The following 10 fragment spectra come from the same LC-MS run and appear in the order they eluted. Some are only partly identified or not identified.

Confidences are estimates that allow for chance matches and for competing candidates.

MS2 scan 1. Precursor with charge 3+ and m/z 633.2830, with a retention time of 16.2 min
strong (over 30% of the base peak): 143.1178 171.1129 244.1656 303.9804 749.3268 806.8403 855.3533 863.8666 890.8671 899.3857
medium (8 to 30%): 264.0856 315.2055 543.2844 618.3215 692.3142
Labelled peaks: 863.8666 is y16^2+, 899.3857 is y17^2+, 143.1178 is a2, 244.1656 is y2, 171.1129 is b2, 855.3533 is y16-17^2+, 806.8403 is y15^2+, 890.8671 is y17-17^2+, 749.3268 is y14^2+, 618.3215 is y6, 315.2055 is y3
Proposed peptide: VANDDAANHNQETSDAPK isolated at M+1
Match confidence: 90%
Lower-ranked matches: none
Bond coverage: 7 of 17
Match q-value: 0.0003
Protein: Myc box-dependent-interacting protein 1b isoform X2 (bin1b, A0A8M3B064)
Protein's organism: Danio rerio

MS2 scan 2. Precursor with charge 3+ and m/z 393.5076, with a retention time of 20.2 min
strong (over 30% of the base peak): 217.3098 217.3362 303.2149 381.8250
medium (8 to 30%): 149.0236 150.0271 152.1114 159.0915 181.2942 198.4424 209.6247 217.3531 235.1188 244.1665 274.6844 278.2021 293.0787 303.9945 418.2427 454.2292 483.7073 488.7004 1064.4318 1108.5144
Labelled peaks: 303.2149 is y2, 418.2427 is y3, 152.1114 is y2^2+, 483.7073 is y7^2+, 159.0915 is imm W, 209.6247 is y3^2+
Proposed peptide: NPDC(+57.02)SWDRK isolated at M+1
Match confidence: 25%
Lower-ranked matches: none

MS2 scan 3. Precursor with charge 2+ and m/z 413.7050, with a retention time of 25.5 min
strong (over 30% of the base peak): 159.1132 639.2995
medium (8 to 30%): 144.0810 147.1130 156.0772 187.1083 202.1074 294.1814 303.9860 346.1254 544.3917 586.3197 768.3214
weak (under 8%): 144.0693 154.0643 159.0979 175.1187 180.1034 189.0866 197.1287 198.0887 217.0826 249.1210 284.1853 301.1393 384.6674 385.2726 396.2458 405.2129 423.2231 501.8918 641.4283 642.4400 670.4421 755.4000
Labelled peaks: 159.1132 is a2, 639.2995 is y5, 294.1814 is y2, 346.1254 is internal SEE, 187.1083 is b2, 147.1130 is y1, 217.0826 is internal SE, 423.2231 is y3, 405.2129 is y3-18, 189.0866 is internal SE-28
Proposed peptide: SVSEEFK isolated at M+1
Match confidence: 90%
Lower-ranked matches: none
Bond coverage: 4 of 6
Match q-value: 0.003
Protein: Far upstream element-binding protein 1 isoform X1 (fubp1, A0AB32TXQ2)
Protein's organism: Danio rerio

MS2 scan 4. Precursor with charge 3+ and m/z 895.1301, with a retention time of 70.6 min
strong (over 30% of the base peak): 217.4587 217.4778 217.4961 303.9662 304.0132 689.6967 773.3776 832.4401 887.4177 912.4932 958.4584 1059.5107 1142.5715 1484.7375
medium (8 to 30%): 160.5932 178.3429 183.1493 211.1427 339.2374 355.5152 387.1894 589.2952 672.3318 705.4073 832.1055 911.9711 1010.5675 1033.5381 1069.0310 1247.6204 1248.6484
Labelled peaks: 773.3776 is y7, 887.4177 is y8, 958.4584 is y9, 1059.5107 is y10, 1142.5715 is y21^2+, 832.4401 is y23^3+ M+1, 1484.7375 is y14, 911.9711 is y17^2+, 1033.5381 is y19^2+, 183.1493 is internal PL-28, 672.3318 is internal PLFANE, 339.2374 is internal PLK, 211.1427 is internal PL, 387.1894 is y7^2+, 1069.0310 is y20^2+, 832.1055 is y23^3+, 589.2952 is y5
Proposed peptide: TSPLFANEPLKPSQITANPSETSPR isolated at M+1
Match confidence: 90%
Lower-ranked matches: none
Bond coverage: 11 of 24
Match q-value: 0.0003
Protein: Microtubule-associated protein (map4l, E7FBI2)
Protein's organism: Danio rerio

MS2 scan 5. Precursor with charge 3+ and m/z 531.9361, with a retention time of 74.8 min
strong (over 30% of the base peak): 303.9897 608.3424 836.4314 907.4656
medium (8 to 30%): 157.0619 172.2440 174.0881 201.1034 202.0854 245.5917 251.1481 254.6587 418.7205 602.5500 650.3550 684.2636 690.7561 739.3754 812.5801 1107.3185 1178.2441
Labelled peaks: 836.4314 is y7, 608.3424 is y5, 907.4656 is y8, 739.3754 is y6, 202.0854 is b2, 418.7205 is y7^2+, 174.0881 is a2, 251.1481 is internal HI
Proposed peptide: NSSFHIAPMTFNVK isolated at M+1
Match confidence: 90%
Lower-ranked matches: none
Bond coverage: 5 of 13
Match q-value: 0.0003
Protein: Caveolae-associated protein 2a isoform X1 (cavin2a, A0AC58GDR8)
Protein's organism: Danio rerio

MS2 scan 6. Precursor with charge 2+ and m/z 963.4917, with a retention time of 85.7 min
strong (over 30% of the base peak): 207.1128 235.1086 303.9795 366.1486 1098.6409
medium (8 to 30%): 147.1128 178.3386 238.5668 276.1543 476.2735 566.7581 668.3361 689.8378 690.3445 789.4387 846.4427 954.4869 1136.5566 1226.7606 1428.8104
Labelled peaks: 1098.6409 is y10, 366.1486 is b3, 235.1086 is b2, 207.1128 is a2, 147.1128 is y1, 690.3445 is b12^2+ M+1, 789.4387 is y7, 276.1543 is y2, 1428.8104 is y13, 476.2735 is y4, 954.4869 is precursor-17^2+, 1136.5566 is b10, 689.8378 is b12^2+
Proposed peptide: SFMMSDKPVLLEASLEK isolated at M+1
Match confidence: 99%
Lower-ranked matches: none
Bond coverage: 9 of 16
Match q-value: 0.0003
Protein: Arrestin 3a, retinal (X-arrestin) isoform X1 (arr3a, A0AC58GJK7)
Protein's organism: Danio rerio

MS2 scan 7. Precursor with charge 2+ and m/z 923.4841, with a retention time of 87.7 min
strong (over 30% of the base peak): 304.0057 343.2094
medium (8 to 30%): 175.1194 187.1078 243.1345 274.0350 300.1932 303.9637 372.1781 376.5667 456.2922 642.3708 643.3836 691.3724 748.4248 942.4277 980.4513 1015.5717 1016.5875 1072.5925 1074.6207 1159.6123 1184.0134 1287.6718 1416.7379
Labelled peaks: 343.2094 is y3, 1159.6123 is y10, 1072.5925 is y9, 1015.5717 is y8, 642.3708 is y5, 456.2922 is y4, 175.1194 is y1, 187.1078 is b2, 1416.7379 is y12, 1287.6718 is y11, 243.1345 is internal IE, 300.1932 is b3, 372.1781 is internal IEE
Proposed peptide: SVIEEQSGPYIWIPAR isolated at M+1
Match confidence: 99%
Lower-ranked matches: none
Bond coverage: 11 of 15
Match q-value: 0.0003

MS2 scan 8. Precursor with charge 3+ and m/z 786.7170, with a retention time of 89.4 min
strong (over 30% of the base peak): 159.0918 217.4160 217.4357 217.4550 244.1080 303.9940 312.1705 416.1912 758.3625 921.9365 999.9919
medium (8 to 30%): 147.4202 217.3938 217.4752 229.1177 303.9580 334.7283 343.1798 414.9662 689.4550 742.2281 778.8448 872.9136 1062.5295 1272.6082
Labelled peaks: 159.0918 is imm W, 921.9365 is y15^2+, 999.9919 is y17^2+, 416.1912 is b4, 758.3625 is y12^2+, 1272.6082 is y10
Proposed peptide: TAWGVVEVENPNHC(+57.02)EFSLLR isolated at M+1
Match confidence: 90%
Lower-ranked matches: none
Bond coverage: 5 of 19
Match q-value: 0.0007
Protein: Neuronal-specific septin-3 (septin3, A2BGU8)
Protein's organism: Danio rerio

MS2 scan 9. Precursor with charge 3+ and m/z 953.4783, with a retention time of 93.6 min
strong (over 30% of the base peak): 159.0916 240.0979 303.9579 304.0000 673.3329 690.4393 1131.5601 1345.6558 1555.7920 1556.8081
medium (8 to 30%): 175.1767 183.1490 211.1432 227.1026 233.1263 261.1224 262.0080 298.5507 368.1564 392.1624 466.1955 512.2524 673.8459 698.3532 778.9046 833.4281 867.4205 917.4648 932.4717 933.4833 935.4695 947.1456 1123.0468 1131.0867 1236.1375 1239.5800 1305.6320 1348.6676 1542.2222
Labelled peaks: 1345.6558 is y11, 159.0916 is imm W, 1556.8081 is y13 M+1, 673.3329 is y11^2+, 1555.7920 is y13, 240.0979 is b2-17, 183.1490 is internal PL-28, 947.1456 is precursor-17^3+, 466.1955 is b4-17, 368.1564 is b3-18, 1236.1375 is y21^2+, 698.3532 is y6, 833.4281 is y14-18^2+, 392.1624 is internal PYM, 261.1224 is internal PY, 227.1026 is internal EP, 917.4648 is y8-17, 935.4695 is y16^2+, 233.1263 is internal PY-28, 211.1432 is internal PL, 512.2524 is y4
Proposed peptide: QQEPLPYMVSQPLPWQVHSVSYSR isolated at M+2
Match confidence: 90%
Lower-ranked matches: none
Bond coverage: 6 of 23
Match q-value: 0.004
Protein: Uncharacterized LOC110437892 (LOC110437892, A0A286Y8Z4)
Protein's organism: Danio rerio

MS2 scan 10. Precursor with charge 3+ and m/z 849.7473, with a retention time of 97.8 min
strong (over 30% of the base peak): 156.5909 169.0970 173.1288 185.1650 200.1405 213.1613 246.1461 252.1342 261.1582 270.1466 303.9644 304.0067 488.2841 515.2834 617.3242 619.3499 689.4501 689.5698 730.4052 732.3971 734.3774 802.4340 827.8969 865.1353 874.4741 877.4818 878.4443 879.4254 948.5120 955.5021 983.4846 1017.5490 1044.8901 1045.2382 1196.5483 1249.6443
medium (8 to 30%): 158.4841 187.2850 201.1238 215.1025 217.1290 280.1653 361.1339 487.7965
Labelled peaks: 877.4818 is y7, 730.4052 is y6, 1196.5483 is b11, 1249.6443 is y11, 617.3242 is y5, 488.2841 is y4, 261.1582 is y2, 215.1025 is b2
Proposed peptide: VDDDFPSHALVTGSDLFIENLNK isolated at M+1
Match confidence: 90%
Lower-ranked matches: none
Bond coverage: 8 of 22
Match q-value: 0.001
Protein: Cell adhesion molecule 1 (cadm1b, B0F6R1)
Protein's organism: Danio rerio

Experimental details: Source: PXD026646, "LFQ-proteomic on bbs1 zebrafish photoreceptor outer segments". In terms of species, the sample is from Danio rerio. Study of the role of Bbs1/BBSome in zebrafish photoreceptor outer segment protein composition. Outer segments were mechanically isolated and sucrose-gradient enriched from adult (5 month) zygotic bbs1 mutants and wild-type sibling controls (4 pooled samples each) and analysed by label-free quantitative proteomics. Recorded for this sample: material: photoreceptor outer segments (retina); genotype: wild type sibling; time: adult, 5 months; extract: sucrose gradient enriched outer segments. Proteolysis: trypsin. The instrument was Q Exactive HF, and the fragmentation method was HCD.